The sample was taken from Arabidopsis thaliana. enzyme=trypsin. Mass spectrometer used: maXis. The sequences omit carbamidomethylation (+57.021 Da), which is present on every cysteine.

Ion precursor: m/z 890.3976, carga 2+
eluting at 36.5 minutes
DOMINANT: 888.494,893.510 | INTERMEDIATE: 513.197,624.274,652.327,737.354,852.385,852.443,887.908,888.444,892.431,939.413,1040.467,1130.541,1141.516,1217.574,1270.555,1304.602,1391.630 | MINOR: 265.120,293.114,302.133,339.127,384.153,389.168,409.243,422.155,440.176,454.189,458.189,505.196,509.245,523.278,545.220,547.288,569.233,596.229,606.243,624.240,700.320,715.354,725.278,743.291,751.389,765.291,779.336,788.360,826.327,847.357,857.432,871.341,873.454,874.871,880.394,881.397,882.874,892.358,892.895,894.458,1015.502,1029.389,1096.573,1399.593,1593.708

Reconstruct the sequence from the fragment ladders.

The neutral mass is 1778.781 Da for the 2+ precursor at m/z 890.3976.

y series | from C-terminus | start H2O + H+ (19.018):
y? 409.243: +390.225 = residues left unassigned
y? 523.278: +114.035 = N
y? 652.327: +129.049 = E
y? 751.389: +99.062 = V
y? 852.443: +101.054 = T
y? 1015.502: +163.059 = Y
y? 1130.541: +115.039 = D
y? 1217.574: +87.033 = S
y? 1304.602: +87.028 = S
y? 1391.630: +87.028 = S
y? 1593.708: +202.078 = perhaps A + M, or D + S, or T + T (order unknown)
MH+ minus the last y ion: 186.08 = perhaps W, or A + D, or E + G (order unknown)

b ladder from the N-terminus, baseline proton = 1.007:
b? 302.133: +301.126 = perhaps D + W (order unknown)
b? 389.168: +87.035 = S
b? 765.291: +376.123 = residues left unassigned
b? 1029.389: +264.098 = perhaps T + Y (order unknown)

Joining the ladders at b 302.133 and y 1593.708: 115.05 = D

These steps get as far as <gap 186.08>DSSSSDYTVEN<gap 390.225>, leaving the gaps open.

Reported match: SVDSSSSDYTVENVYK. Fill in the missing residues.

186.08: SV, 186.100 by calculation
390.225: VYK, 390.227 by calculation
The peptide's calculated mass is 1778.785 Da.

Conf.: 99%
Fragment annotation: 302.13: b3 | 389.17: b4 | 409.24: y3 | 458.19: b5-H2O | 523.28: y4 | 545.22: b6-H2O | 652.33: y5 | 751.39: y6 | 765.29: b8 | 788.36: y14-H2O 2+ | 852.44: y7 | 881.40: p-H2O 2+ | 1015.50: y8 | 1029.39: b10 | 1130.54: y9 | 1217.57: y10 | 1304.60: y11 | 1391.63: y12 | 1593.71: y14